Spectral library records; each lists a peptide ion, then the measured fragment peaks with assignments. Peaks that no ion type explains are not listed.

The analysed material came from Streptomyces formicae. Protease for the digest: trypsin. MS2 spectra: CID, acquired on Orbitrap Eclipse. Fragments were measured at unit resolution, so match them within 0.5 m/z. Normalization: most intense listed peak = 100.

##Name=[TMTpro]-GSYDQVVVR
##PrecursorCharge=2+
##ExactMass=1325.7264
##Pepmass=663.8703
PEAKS
{600.43, 100%} = y5
{601.37, 10%} = y5 iso1
{612.37, 71%} = b3
{654.93, 75%} = precursor-H2O^2
{727.38, 90%} = b4
{855.44, 16%} = b5
{954.47, 11%} = b6
{965.42, 8%} = y8
{1053.52, 12%} = b7
{1152.63, 16%} = b8
{1153.58, 8%} = b8 iso1
END
Reliability: firm